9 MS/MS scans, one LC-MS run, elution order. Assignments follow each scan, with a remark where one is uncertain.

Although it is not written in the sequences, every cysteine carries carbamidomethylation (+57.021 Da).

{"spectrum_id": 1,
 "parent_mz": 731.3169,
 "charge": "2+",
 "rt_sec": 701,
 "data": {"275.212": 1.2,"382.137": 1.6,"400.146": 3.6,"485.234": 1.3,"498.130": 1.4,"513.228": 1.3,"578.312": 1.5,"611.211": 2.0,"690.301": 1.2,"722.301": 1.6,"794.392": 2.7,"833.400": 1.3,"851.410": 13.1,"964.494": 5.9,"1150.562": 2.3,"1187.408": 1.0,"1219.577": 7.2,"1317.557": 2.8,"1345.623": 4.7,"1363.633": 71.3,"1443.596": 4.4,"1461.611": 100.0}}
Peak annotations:
275.21  y2
578.31  y5
794.39  y7
851.41  y8
964.49  y9
1150.56  y11
1317.56  y12
498.13  b5
611.21  b6
1187.41  b12
833.40  y8-H2O
1219.58  y12-H3PO4
400.15  b5-H3PO4
513.23  b6-H3PO4
722.30  parent-H2O++
1461.61  parent
Peptide: SGS(+79.97)GEIGSETSDKK (confidence 0.85); S(+79.97)GSGEIGSETSDKK (confidence 0.05)
Intensity explained: 64%
Residues the ladder does not order: S1-G2, G4-E5, S8-E9, T10-D12

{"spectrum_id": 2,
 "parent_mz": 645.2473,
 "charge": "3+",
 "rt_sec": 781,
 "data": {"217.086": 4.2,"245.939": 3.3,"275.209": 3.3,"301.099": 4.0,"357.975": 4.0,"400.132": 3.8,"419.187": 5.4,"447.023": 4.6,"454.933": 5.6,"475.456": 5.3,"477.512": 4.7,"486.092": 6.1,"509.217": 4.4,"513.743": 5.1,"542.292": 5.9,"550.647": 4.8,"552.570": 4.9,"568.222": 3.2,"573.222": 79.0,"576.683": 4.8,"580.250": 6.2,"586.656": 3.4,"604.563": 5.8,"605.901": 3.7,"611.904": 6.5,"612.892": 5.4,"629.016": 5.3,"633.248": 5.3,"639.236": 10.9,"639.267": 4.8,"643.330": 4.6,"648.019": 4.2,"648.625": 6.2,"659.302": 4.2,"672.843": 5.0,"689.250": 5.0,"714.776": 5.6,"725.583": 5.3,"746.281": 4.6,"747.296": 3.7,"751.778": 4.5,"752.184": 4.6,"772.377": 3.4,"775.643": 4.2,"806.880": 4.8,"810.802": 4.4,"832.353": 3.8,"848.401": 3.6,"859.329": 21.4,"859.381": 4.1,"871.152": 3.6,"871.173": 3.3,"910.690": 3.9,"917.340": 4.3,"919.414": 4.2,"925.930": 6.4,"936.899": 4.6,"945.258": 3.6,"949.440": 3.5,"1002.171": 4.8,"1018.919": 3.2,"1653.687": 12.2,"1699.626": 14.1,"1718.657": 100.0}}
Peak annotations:
746.28  y12++
810.80  y13++
859.33  y14++
573.22  y14+++
1699.63  y14-H2O
Peptide: TDPENTDY(+79.97)TM(+15.99)EHGATR (confidence 0.85)
Intensity explained: 25%
Residues the ladder does not order: T1-D2, N5-R16

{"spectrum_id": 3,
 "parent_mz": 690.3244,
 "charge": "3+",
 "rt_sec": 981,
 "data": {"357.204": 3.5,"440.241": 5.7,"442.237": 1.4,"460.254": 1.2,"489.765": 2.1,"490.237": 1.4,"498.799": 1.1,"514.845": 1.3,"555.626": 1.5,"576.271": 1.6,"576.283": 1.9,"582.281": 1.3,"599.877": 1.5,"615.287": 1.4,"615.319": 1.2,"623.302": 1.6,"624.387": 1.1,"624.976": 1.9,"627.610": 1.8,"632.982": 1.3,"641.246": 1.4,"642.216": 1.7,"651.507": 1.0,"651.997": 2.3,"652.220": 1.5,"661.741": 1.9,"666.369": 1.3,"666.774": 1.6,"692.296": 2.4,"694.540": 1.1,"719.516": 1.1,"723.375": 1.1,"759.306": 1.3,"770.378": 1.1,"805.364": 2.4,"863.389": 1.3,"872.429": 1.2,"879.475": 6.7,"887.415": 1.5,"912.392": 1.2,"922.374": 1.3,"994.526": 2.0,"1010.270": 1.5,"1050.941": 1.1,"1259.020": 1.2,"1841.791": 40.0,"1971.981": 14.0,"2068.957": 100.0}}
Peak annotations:
460.25  y4
357.20  y6++
666.77  y11++
759.31  y14++
1841.79  y18
805.36  b16++
442.24  y4-H2O
863.39  y7-NH3
879.48  y8-H3PO4
440.24  y8-H3PO4++
872.43  y18-H3PO4++
912.39  y18-H2O++
994.53  b12-H3PO4
2068.96  parent
Peptide: VKPVGAAGGSST(+79.97)PS(+79.97)PRPSTR (confidence 0.50); VKPVGAAGGS(+79.97)STPS(+79.97)PRPSTR (confidence 0.25); VKPVGAAGGSS(+79.97)TPS(+79.97)PRPSTR (confidence 0.15)

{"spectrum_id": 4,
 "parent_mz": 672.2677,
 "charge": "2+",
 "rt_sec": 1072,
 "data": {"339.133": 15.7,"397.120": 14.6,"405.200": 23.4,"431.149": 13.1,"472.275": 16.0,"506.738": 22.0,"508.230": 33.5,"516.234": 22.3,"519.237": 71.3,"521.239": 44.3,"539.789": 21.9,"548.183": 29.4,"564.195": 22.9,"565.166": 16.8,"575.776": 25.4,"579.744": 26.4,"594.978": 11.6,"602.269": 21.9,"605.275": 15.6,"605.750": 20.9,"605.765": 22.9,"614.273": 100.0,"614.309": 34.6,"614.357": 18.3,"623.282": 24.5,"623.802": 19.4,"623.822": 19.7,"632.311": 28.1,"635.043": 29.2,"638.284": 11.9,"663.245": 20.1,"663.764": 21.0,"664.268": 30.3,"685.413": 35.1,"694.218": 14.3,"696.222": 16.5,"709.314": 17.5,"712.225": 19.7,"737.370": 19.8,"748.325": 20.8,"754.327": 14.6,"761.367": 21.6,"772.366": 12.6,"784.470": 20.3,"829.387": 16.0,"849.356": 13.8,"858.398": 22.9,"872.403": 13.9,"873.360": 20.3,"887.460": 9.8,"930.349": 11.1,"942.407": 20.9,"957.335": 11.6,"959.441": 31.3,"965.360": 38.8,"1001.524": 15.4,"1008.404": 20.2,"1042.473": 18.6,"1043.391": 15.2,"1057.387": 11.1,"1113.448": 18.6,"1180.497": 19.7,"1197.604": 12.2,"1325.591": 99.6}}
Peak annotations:
519.24  y4
632.31  y5
761.37  y6
712.23  b6
614.31  y5-H2O
872.40  y7-NH3
565.17  b5-H2O
694.22  b6-H2O
623.28  parent-H3PO4++
663.76  parent-NH3++
664.27  parent-NH3++ isotope
Peptide: ADTS(+79.97)QEICSPR (confidence 0.45); ADT(+79.97)SQEICSPR (confidence 0.45)

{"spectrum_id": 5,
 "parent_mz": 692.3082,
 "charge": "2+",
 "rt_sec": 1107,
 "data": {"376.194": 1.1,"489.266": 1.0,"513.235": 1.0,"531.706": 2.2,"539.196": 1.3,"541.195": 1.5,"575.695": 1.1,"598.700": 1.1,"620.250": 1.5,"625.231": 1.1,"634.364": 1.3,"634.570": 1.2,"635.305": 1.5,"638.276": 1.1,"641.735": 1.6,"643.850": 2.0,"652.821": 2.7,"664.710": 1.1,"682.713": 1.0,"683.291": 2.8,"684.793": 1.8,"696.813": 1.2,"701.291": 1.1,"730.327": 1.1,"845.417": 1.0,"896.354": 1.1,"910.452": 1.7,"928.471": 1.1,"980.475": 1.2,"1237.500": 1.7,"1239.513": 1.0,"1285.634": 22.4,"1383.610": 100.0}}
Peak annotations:
489.27  y4
845.42  y7
539.20  b4
1237.50  b10
910.45  b8-H3PO4
683.29  parent-H2O++
1383.61  parent
Peptide: S(+79.97)RSQPCVLNDK (confidence 0.50); SRS(+79.97)QPCVLNDK (confidence 0.40)

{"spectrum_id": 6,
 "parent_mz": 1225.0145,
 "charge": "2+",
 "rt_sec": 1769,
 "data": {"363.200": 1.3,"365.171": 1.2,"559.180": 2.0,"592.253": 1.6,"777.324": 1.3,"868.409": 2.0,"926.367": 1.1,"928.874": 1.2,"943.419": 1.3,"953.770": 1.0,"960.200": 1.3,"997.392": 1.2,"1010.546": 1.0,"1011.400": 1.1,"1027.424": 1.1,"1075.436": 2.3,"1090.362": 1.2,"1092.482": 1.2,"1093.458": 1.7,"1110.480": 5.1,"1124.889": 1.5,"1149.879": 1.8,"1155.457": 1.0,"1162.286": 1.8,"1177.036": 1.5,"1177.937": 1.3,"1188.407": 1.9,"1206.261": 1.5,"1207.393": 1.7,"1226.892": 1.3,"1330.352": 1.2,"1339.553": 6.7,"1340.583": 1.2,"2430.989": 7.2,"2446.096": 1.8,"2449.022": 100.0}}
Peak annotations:
363.20  y3
1155.46  y10
1339.55  y12
592.25  b5
1011.40  b9
1110.48  b10
1092.48  b10-H2O
1093.46  b10-NH3
2449.02  parent
Peptide: YLAEDSNMSVPSEPSS(+79.97)PQSSTR (confidence 0.35); YLAEDSNMSVPSEPS(+79.97)SPQSSTR (confidence 0.10); YLAEDSNMSVPSEPSSPQS(+79.97)STR (confidence 0.10)

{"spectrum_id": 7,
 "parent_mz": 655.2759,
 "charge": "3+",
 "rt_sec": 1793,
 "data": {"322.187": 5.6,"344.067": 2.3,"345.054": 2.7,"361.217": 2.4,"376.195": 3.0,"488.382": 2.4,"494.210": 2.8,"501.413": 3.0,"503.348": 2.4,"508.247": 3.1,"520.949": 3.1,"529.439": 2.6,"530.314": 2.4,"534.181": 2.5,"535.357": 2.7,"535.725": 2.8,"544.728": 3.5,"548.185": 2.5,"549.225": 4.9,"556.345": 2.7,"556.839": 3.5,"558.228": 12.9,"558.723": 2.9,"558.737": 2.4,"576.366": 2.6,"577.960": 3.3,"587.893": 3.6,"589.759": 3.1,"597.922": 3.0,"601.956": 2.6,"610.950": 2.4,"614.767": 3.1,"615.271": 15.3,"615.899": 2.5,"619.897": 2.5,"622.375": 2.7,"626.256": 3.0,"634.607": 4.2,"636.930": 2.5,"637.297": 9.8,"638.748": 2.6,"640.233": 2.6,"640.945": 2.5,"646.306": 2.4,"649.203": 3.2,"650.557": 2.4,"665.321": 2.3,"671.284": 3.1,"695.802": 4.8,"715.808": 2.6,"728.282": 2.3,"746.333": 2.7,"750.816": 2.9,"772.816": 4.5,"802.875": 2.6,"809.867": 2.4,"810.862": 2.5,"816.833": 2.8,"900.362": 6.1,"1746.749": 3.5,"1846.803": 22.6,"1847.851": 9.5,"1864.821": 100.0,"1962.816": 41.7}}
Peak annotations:
900.36  y7
544.73  y9++
638.75  y11++
816.83  y14++
535.73  y9-H2O++
589.76  y11-H3PO4++
646.31  y12-H3PO4++
750.82  y13-NH3++
558.23  b5-NH3
Peptide: AM(+15.99)LDQLMGTSRDGDT(+79.97)TR (confidence 0.40); AM(+15.99)LDQLMGTSRDGDTT(+79.97)R (confidence 0.30); AM(+15.99)LDQLMGTS(+79.97)RDGDTTR (confidence 0.10); AM(+15.99)LDQLMGT(+79.97)SRDGDTTR (confidence 0.05)

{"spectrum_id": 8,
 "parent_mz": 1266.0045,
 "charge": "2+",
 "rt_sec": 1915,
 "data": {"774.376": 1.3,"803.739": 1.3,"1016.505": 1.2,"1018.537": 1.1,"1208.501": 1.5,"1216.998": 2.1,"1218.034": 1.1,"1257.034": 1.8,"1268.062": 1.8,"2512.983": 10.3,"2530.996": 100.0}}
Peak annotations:
774.38  y6
1016.51  y8
1217.00  parent-H3PO4++
2531.00  parent
Peptide: EKEDNS(+79.97)SEEEEEIEPFPEER (confidence 0.30); EKEDNSS(+79.97)EEEEEIEPFPEER (confidence 0.30)

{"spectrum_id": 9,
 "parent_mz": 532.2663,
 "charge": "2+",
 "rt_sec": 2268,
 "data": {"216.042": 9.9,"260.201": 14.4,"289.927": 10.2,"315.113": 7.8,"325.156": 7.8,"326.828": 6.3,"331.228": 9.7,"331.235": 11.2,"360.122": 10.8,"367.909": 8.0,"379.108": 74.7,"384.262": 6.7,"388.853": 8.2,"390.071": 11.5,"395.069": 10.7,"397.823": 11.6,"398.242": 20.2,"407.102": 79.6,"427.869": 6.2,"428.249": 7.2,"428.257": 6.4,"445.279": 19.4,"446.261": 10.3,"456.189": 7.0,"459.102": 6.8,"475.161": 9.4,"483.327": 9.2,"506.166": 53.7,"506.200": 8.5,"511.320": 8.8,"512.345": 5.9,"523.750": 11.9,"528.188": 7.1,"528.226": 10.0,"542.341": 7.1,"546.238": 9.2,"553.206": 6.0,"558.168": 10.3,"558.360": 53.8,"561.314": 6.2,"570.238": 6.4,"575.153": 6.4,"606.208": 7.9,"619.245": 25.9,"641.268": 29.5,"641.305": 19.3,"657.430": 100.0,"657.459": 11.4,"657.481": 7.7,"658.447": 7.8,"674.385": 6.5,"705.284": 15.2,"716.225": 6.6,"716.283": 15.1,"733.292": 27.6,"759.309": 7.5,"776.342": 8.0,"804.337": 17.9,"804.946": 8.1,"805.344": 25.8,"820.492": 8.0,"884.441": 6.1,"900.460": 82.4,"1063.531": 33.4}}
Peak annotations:
260.20  y2
331.24  y3
445.28  y4
558.36  y5
657.43  y6
820.49  y7
407.10  b2
506.17  b3
619.25  b4
733.29  b5
804.34  b6
428.25  y4-NH3
716.28  b5-NH3
216.04  a1
379.11  a2
776.34  a6
523.75  parent-NH3++
398.24  VLNA internal
Peptide: Y(+79.97)YVLNALK (confidence 0.90); YY(+79.97)VLNALK (confidence 0.05)
Intensity explained: 51%
Residues the ladder does not order: L7-K8

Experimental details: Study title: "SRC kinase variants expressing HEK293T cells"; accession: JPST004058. Species of origin: Homo sapiens. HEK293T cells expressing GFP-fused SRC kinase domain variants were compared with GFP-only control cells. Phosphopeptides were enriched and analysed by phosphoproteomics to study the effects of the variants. Conditions of this sample: strain: HEK293T; material: cell lysate; extract: TiO2 phosphopeptide enrichment. Digestion was done with trypsin.